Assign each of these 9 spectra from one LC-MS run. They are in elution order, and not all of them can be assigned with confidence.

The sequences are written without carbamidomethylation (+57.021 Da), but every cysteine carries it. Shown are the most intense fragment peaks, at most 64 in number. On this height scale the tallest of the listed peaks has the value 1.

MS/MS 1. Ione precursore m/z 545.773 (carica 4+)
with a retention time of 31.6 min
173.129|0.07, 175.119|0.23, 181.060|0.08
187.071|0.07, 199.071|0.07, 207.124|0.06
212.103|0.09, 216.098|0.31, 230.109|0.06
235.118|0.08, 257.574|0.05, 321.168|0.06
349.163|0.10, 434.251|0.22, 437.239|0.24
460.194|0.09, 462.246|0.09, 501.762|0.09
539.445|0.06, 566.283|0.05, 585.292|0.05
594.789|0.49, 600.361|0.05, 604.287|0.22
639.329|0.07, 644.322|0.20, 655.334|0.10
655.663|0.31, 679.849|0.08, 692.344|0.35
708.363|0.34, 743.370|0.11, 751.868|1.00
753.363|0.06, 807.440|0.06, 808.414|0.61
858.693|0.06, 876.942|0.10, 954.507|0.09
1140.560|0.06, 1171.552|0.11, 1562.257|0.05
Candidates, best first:
* SQGGPHLSGAVGEEIRPSMNR via the M+1 peak (confidence 90%)
Monoisotopic mass: 2178.0600 Da
Annotated peaks:
m/z 175.119: y1
m/z 604.287: y5
m/z 437.239: y7(2+)
m/z 501.762: y8(2+)
m/z 566.283: y9(2+)
m/z 594.789: y10(2+)
m/z 644.322: y11(2+)
m/z 679.849: y12(2+)
m/z 708.363: y13(2+)
m/z 751.868: y14(2+)
m/z 808.414: y15(2+)
m/z 876.942: y16(2+)
m/z 655.334: y19(3+)
m/z 216.098: b2
m/z 743.370: y6-NH3
m/z 1171.552: y10-NH3
m/z 199.071: b2-NH3
m/z 187.071: int. GE
m/z 207.124: int. PH-CO
m/z 212.103: int. GGP
m/z 235.118: int. PH
m/z 349.163: int. GGPH
m/z 655.663: y19(3+) isotope

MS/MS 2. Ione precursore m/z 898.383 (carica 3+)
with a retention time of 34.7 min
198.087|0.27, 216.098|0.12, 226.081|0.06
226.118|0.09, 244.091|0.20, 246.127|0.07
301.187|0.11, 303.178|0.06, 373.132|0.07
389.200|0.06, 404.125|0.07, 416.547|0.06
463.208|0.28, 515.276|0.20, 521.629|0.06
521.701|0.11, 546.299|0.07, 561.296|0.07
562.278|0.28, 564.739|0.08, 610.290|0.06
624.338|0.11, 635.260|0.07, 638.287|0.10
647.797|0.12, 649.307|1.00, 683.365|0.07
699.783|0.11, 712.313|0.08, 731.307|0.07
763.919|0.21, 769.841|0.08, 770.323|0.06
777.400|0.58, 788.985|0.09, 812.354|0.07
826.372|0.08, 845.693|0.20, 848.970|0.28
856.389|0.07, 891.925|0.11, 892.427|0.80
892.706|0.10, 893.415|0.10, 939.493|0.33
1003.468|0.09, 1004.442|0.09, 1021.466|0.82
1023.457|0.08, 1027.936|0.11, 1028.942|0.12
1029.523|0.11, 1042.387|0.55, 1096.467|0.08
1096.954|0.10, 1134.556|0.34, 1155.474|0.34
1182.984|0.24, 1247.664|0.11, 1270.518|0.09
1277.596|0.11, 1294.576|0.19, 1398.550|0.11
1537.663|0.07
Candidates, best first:
* ASGLGDHCEDINECLEDKSVCQR via the M+1 peak (confidence 90%)
Monoisotopic mass: 2691.1323 Da
Annotated peaks:
m/z 303.178: y2
m/z 463.208: y3
m/z 562.278: y4
m/z 649.307: y5
m/z 777.400: y6
m/z 389.200: y6(2+)
m/z 892.427: y7
m/z 1021.466: y8
m/z 1134.556: y9
m/z 1294.576: y10
m/z 647.797: y10(2+)
m/z 712.313: y11(2+)
m/z 1537.663: y12
m/z 1027.936: y16(2+)
m/z 1096.467: y17(2+)
m/z 216.098: b3
m/z 638.287: b7
m/z 1042.387: b10
m/z 521.701: b10(2+)
m/z 1155.474: b11
m/z 635.260: b12(2+)
m/z 1398.550: b13
m/z 699.783: b13(2+)
m/z 1003.468: y8-H2O
m/z 1004.442: y8-NH3
m/z 198.087: b3-H2O
m/z 610.290: a7
m/z 226.081: int. NE-H2O
m/z 244.091: int. NE
m/z 404.125: int. NEC

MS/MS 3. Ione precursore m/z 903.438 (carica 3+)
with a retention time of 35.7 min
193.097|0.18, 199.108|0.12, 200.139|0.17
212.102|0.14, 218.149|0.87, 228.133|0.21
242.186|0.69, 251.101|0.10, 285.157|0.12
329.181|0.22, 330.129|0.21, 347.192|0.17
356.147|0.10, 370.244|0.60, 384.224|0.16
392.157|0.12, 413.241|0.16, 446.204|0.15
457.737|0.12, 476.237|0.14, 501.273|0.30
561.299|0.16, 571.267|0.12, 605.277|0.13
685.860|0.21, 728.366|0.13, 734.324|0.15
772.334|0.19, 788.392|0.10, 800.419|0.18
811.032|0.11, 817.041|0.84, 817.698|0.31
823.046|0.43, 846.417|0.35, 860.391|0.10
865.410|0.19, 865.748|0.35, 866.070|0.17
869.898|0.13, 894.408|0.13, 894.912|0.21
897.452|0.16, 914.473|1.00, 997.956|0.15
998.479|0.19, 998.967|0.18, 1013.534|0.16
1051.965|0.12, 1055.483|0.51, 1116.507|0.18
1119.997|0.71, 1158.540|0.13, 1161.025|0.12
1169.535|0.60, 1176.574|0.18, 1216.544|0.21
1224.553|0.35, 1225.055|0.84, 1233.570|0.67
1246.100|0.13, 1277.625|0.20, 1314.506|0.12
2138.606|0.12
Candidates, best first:
* LKQVEDEKNSFREQLEEEEEAK via the M+1 peak (confidence 90%)
Monoisotopic mass: 2706.2984 Da
Annotated peaks:
m/z 218.149: y2
m/z 347.192: y3
m/z 476.237: y4
m/z 605.277: y5
m/z 734.324: y6
m/z 997.956: y16(2+)
m/z 1055.483: y17(2+)
m/z 1119.997: y18(2+)
m/z 1169.535: y19(2+)
m/z 865.410: y21(3+)
m/z 242.186: b2
m/z 370.244: b3
m/z 200.139: y2-H2O
m/z 329.181: y3-H2O
m/z 860.391: y14-H2O(2+)
m/z 1161.025: y19-NH3(2+)
m/z 1224.553: y20-H2O(2+)
m/z 1225.055: y20-NH3(2+)
m/z 914.473: b15-NH3(2+)
m/z 228.133: int. QV
m/z 330.129: int. EEA
m/z 865.748: y21(3+) isotope

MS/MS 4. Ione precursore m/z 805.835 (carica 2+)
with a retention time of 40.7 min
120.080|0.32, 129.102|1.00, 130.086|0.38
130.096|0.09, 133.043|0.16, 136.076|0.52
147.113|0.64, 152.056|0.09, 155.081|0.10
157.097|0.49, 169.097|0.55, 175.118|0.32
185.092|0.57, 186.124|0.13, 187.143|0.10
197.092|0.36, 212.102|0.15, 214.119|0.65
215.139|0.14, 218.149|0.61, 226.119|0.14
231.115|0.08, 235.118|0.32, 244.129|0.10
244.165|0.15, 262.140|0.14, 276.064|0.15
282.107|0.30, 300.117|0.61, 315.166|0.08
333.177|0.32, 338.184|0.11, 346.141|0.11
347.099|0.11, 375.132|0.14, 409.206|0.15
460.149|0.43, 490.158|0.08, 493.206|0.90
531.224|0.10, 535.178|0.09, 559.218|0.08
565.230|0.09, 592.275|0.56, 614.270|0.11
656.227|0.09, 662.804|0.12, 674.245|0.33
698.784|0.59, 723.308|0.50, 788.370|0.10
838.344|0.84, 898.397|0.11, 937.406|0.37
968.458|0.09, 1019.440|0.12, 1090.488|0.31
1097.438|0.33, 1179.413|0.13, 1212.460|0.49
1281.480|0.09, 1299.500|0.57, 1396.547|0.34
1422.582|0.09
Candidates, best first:
* VNPSDCVDMVCDAK via the M+1 peak (confidence 90%)
Monoisotopic mass: 1608.6582 Da
Annotated peaks:
m/z 147.113: y1
m/z 218.149: y2
m/z 333.177: y3
m/z 493.206: y4
m/z 592.275: y5
m/z 723.308: y6
m/z 838.344: y7
m/z 937.406: y8
m/z 1097.438: y9
m/z 1212.460: y10
m/z 1299.500: y11
m/z 1396.547: y12
m/z 698.784: y12(2+)
m/z 214.119: b2
m/z 129.102: y1-H2O
m/z 130.086: y1-NH3
m/z 315.166: y3-H2O
m/z 1281.480: y11-H2O
m/z 197.092: b2-NH3
m/z 656.227: b6-NH3
m/z 186.124: a2
m/z 157.097: int. PS-CO
m/z 185.092: int. PS
m/z 212.102: int. NP
m/z 231.115: int. MV
m/z 276.064: int. DC
m/z 282.107: int. PSD-H2O
m/z 300.117: int. PSD
m/z 346.141: int. VDM
m/z 347.099: int. CDA
m/z 375.132: int. DCV
m/z 460.149: int. PSDC
m/z 490.158: int. DCVD
m/z 559.218: int. PSDCV
m/z 674.245: int. PSDCVD
m/z 133.043: imm. C(cam)

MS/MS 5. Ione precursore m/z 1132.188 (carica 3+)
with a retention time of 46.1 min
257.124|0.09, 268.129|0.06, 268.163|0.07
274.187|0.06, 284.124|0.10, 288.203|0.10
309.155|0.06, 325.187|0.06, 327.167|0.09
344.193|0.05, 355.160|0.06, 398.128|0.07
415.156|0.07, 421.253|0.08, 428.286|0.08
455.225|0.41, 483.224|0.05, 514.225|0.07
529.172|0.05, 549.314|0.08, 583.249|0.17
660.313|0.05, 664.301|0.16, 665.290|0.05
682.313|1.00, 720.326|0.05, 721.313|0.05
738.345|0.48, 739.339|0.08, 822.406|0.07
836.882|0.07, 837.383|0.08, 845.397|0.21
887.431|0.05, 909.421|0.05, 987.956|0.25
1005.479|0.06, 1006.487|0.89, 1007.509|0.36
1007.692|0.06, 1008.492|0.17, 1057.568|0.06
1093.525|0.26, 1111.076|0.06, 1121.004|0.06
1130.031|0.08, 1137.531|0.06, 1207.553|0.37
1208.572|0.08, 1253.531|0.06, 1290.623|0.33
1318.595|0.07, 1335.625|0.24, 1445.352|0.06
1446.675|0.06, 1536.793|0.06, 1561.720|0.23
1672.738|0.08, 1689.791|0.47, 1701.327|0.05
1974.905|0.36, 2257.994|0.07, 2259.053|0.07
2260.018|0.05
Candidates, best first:
* GGQGDPAVPTQQPADPSTPEQQNSPSGSEQFVR via the M+1 peak (confidence 75%)
* GGQGDPAVPTQ[Deamidated]QPADPSTPEQQNSPSGSEQFVR (confidence 10%)
* GGQGDPAVPTQQ[Deamidated]PADPSTPEQQNSPSGSEQFVR (confidence 5%)
Annotated peaks under the best match:
m/z 274.187: y2
m/z 421.253: y3
m/z 549.314: y4
m/z 822.406: y7
m/z 455.225: y8(2+)
m/z 1006.487: y9
m/z 1093.525: y10
m/z 1207.553: y11
m/z 1335.625: y12
m/z 1689.791: y15
m/z 845.397: y15(2+)
m/z 1974.905: y18
m/z 987.956: y18(2+)
m/z 2257.994: y21
m/z 415.156: b5
m/z 583.249: b7
m/z 682.313: b8
m/z 1318.595: y12-NH3
m/z 1446.675: y13-NH3
m/z 1672.738: y15-NH3
m/z 836.882: y15-NH3(2+)
m/z 1121.004: y21-NH3(2+)
m/z 398.128: b5-NH3
m/z 664.301: b8-H2O
m/z 665.290: b8-NH3
m/z 257.124: int. QQ
m/z 268.163: int. PAV
m/z 284.124: int. DPA
m/z 309.155: int. PTQ-H2O
m/z 327.167: int. PTQ
m/z 355.160: int. PEQ
m/z 837.383: y15-NH3(2+) isotope

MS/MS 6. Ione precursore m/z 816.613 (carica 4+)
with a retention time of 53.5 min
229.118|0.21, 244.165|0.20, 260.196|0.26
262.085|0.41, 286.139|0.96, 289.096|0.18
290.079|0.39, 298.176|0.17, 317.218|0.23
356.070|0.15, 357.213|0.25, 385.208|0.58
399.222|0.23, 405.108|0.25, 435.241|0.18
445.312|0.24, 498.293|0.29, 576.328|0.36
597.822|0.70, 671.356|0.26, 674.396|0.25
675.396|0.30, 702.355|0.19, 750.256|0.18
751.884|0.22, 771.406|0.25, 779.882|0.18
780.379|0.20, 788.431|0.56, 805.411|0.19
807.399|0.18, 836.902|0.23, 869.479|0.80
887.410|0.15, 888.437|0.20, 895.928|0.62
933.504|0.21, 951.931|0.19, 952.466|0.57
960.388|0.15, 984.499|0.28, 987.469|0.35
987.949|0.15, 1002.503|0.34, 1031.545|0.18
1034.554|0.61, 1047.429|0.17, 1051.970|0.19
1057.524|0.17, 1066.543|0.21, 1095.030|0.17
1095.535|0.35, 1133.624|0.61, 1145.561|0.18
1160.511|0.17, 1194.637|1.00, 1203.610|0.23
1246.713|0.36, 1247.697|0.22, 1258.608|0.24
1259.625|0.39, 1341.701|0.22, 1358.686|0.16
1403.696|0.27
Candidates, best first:
* CEDCGKPLSIEADDNGCFPLDGHVLCRK via the M+1 peak (confidence 90%)
Monoisotopic mass: 3261.4311 Da
Annotated peaks:
m/z 576.328: y4
m/z 675.396: y5
m/z 869.479: y7
m/z 435.241: y7(2+)
m/z 984.499: y8
m/z 1194.637: y10
m/z 597.822: y10(2+)
m/z 1341.701: y11
m/z 671.356: y11(2+)
m/z 779.882: y13(2+)
m/z 836.902: y14(2+)
m/z 951.931: y16(2+)
m/z 1051.970: y18(2+)
m/z 290.079: b2
m/z 405.108: b3
m/z 750.256: b6
m/z 960.388: b8
m/z 1047.429: b9
m/z 1160.511: b10
m/z 262.085: a2
m/z 286.139: int. LDG
m/z 298.176: int. PLS
m/z 780.379: y13(2+) isotope

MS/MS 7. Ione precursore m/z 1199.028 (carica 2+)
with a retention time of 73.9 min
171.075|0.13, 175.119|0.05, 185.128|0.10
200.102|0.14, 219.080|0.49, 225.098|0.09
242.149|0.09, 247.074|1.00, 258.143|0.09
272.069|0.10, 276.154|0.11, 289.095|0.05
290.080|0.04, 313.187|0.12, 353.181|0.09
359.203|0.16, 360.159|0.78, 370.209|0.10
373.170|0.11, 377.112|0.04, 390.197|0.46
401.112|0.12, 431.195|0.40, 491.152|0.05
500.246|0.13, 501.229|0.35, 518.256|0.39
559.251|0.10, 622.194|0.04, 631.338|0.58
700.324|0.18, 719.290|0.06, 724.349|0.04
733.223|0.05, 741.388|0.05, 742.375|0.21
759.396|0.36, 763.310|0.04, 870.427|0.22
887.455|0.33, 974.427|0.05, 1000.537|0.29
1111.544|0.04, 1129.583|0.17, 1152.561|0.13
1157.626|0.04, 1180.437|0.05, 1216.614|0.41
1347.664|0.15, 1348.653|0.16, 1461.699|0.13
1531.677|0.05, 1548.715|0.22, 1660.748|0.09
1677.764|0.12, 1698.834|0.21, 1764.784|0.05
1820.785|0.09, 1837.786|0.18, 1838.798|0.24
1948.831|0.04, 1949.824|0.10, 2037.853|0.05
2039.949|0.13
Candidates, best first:
* DMLAQCESNMSELQQLQNEK via the M+1 peak (confidence 90%)
Monoisotopic mass: 2395.0454 Da
Annotated peaks:
m/z 276.154: y2
m/z 390.197: y3
m/z 518.256: y4
m/z 631.338: y5
m/z 759.396: y6
m/z 887.455: y7
m/z 1000.537: y8
m/z 1129.583: y9
m/z 1216.614: y10
m/z 1347.664: y11
m/z 1461.699: y12
m/z 1548.715: y13
m/z 1677.764: y14
m/z 1837.786: y15
m/z 247.074: b2
m/z 360.159: b3
m/z 431.195: b4
m/z 559.251: b5
m/z 719.290: b6
m/z 1180.437: b10
m/z 258.143: y2-H2O
m/z 373.170: y3-NH3
m/z 500.246: y4-H2O
m/z 501.229: y4-NH3
m/z 741.388: y6-H2O
m/z 742.375: y6-NH3
m/z 870.427: y7-NH3
m/z 1660.748: y14-NH3
m/z 1820.785: y15-NH3
m/z 1948.831: y16-NH3
m/z 974.427: y16-H2O(2+)
m/z 219.080: a2
m/z 185.128: int. LA
m/z 200.102: int. AQ
m/z 242.149: int. LQ
m/z 272.069: int. CE-H2O
m/z 289.095: int. QC
m/z 290.080: int. CE
m/z 313.187: int. LAQ
m/z 370.209: int. LQQ
m/z 377.112: int. CES
m/z 491.152: int. CESN
m/z 1838.798: y15 isotope
m/z 1949.824: y16-NH3 isotope

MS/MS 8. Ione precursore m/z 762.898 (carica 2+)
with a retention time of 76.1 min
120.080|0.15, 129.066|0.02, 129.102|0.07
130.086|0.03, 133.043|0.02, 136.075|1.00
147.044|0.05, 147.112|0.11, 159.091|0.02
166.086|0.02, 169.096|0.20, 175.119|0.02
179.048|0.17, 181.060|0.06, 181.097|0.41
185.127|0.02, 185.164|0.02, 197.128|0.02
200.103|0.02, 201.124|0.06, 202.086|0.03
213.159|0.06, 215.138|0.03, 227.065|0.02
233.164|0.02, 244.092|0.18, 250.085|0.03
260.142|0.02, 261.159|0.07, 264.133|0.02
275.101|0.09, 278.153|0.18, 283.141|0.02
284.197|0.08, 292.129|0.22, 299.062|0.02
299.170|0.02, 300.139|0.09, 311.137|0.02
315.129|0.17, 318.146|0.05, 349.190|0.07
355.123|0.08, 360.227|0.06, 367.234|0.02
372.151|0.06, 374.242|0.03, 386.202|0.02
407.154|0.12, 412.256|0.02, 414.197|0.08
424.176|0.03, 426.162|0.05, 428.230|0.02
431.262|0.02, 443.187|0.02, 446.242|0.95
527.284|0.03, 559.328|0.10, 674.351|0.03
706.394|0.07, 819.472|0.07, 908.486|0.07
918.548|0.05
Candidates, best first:
* YQDQAVLFIPAMK via the M+1 peak (confidence 90%)
Monoisotopic mass: 1522.7854 Da
Annotated peaks:
m/z 147.112: y1
m/z 278.153: y2
m/z 349.190: y3
m/z 446.242: y4
m/z 559.328: y5
m/z 706.394: y6
m/z 819.472: y7
m/z 918.548: y8
m/z 292.129: b2
m/z 407.154: b3
m/z 129.102: y1-H2O
m/z 130.086: y1-NH3
m/z 260.142: y2-H2O
m/z 428.230: y4-H2O
m/z 275.101: b2-NH3
m/z 264.133: a2
m/z 169.096: int. PA
m/z 185.164: int. VL-CO
m/z 200.103: int. QA
m/z 213.159: int. VL
m/z 233.164: int. LF-CO
m/z 244.092: int. QD
m/z 261.159: int. LF
m/z 284.197: int. AVL
m/z 299.170: int. QAV
m/z 300.139: int. PAM
m/z 315.129: int. DQA
m/z 360.227: int. VLF
m/z 372.151: int. QDQ
m/z 374.242: int. LFI
m/z 412.256: int. QAVL
m/z 414.197: int. DQAV
m/z 431.262: int. AVLF
m/z 443.187: int. QDQA
m/z 120.080: imm. F
m/z 136.075: imm. Y

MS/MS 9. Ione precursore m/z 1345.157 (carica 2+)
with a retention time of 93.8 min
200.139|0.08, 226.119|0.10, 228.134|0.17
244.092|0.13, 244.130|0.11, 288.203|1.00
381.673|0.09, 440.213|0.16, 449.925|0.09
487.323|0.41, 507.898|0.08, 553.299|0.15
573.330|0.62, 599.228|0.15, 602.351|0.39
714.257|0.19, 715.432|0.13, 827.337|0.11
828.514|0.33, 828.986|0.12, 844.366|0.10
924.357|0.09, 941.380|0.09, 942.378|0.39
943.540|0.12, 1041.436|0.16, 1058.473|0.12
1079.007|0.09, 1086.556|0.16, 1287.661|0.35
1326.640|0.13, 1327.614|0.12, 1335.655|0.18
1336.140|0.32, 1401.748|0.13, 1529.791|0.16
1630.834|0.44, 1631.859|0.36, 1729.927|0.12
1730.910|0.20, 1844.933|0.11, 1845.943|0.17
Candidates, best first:
* QEDKDDLDVTELTNEDLLDQLVK via the M+1 peak (confidence 90%)
Monoisotopic mass: 2687.3025 Da
Annotated peaks:
m/z 487.323: y4
m/z 602.351: y5
m/z 715.432: y6
m/z 828.514: y7
m/z 943.540: y8
m/z 1287.661: y11
m/z 1529.791: y13
m/z 1630.834: y14
m/z 1729.927: y15
m/z 1844.933: y16
m/z 844.366: b7
m/z 1058.473: b9
m/z 599.228: b5-NH3
m/z 714.257: b6-NH3
m/z 827.337: b7-NH3
m/z 941.380: b8-H2O
m/z 942.378: b8-NH3
m/z 1041.436: b9-NH3
m/z 1335.655: prec-H2O(2+)
m/z 1336.140: prec-NH3(2+)
m/z 244.092: int. NE
m/z 244.130: int. DK
m/z 1845.943: y16 isotope

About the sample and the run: Material from Homo sapiens was analysed. Experimental condition: clinical group: rheumatoid arthritis; material: CD14+ monocytes; treatment: tocilizumab; time: 4 months; method: LC-MS/MS Q Exactive. Peptides were generated by digestion with trypsin. The spectra were recorded with HCD fragmentation.